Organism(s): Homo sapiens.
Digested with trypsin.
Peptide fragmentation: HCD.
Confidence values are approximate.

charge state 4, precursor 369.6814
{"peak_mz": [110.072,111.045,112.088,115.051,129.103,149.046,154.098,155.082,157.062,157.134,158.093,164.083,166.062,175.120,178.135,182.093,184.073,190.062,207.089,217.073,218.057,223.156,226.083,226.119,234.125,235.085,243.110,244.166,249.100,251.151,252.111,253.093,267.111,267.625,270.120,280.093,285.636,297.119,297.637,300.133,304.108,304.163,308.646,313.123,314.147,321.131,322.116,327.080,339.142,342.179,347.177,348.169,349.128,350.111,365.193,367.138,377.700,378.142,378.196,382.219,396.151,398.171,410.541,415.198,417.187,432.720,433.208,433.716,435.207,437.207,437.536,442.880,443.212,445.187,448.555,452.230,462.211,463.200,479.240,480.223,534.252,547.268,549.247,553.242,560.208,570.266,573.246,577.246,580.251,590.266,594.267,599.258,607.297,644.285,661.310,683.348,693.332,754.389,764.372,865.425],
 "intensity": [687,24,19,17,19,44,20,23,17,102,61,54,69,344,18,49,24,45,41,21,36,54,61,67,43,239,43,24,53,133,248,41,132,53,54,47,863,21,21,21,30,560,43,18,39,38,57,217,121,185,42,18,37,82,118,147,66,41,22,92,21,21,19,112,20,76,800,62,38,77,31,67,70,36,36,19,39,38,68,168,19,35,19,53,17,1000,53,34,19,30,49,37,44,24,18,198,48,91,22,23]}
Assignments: [(175.12, "y1 +R"), (304.16, "y2 +E"), (433.21, "y3 +E"), (570.27, "y4 +H"), (285.64, "y4++"), (683.35, "y5 +I"), (342.18, "y5++"), (754.39, "y6 +A"), (377.70, "y6++"), (367.14, "b3 +NN(+0.98)H"), (184.07, "b3++"), (480.22, "b4 +L"), (594.27, "b5 +N"), (297.64, "b5++"), (158.09, "y1-NH3"), (415.20, "y3-H2O"), (553.24, "y4-NH3"), (865.43, "y7-NH3"), (432.72, "y7-H2O++"), (349.13, "b3-H2O"), (350.11, "b3-NH3"), (462.21, "b4-H2O"), (463.20, "b4-NH3"), (577.25, "b5-NH3"), (339.14, "a3"), (452.23, "a4"), (223.16, "internal HL-CO"), (243.11, "internal NQ"), (249.10, "internal HE-H2O"), (251.15, "internal HL"), (253.09, "internal N(+0.98)H"), (267.11, "internal HE"), (314.15, "internal NQA"), (365.19, "internal HLN"), (378.14, "internal HEE-H2O"), (396.15, "internal HEE"), (110.07, "immonium H"), (112.09, "immonium R-NH3")]
ID: NN(+0.98)HLNQAIHEER
P(correct): 0.50
Lower-ranked matches: N(+0.98)NHLNQAIHEER (confidence 0.45)
Too few site-determining ions to place the modification firmly.
Source protein: RalA-binding protein 1 (RALBP1, Q15311); Location: 570-581; Species: Homo sapiens; Observed mass: 1474.696 Da